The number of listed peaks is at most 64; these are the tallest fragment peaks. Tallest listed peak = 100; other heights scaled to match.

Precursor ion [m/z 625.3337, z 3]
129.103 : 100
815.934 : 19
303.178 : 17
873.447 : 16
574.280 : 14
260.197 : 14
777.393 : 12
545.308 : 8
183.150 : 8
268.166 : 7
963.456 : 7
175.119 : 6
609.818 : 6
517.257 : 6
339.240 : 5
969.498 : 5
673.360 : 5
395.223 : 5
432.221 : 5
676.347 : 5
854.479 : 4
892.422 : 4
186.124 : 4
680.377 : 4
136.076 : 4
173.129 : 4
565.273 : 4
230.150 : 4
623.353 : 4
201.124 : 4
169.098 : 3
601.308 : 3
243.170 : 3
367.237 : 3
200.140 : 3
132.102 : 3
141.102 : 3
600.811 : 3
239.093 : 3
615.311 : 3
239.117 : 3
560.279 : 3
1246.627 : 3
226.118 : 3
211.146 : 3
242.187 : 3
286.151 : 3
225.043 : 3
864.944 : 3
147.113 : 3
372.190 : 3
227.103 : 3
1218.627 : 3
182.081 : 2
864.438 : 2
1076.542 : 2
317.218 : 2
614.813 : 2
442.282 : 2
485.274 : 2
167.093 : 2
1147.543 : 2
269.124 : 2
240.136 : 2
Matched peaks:
ion	m/z
y_14 2+	815.934
y_2	303.178
y_15 2+	873.447
y_6	777.393
y_4	545.308
y_8	963.456
y_1	175.119
y_3	432.221
y_5	676.347
y_7	892.422
b_2-H2O	226.118
y_2-NH3	286.151
y_15-H2O 2+ 13C	864.944
b_2-NH3	227.103
y_15-H2O 2+	864.438
y_9	1076.542
Sequence: KDGIDRLIADTMIEQR, probability 99%
Chemical formula: C78H136N24O27S
Monoisotopic mass: 1872.9727 Da
Matched intensity: 28%
Bond coverage: 11 of 15
From protein: Lipoprotein (NITMOv2_0584, A0A0K2G7W4)
Species: Nitrospira moscoviensis
Measured neutral mass: 1872.979 Da
Cleavage: one end was not made by the enzyme
Order not fixed by the main ion series: G3-L7

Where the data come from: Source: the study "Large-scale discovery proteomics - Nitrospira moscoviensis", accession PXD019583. Organism: Nitrospira moscoviensis. Sample details: strain: M-1; genome: NZ_CP011801.1; material: cells; medium: NOB mineral salts medium with nitrite; setting: membrane bioreactor, steady state; extract: membrane protein fraction (DDM solubilised). The enzyme used for digestion was chymotrypsin. The data come from Q Exactive.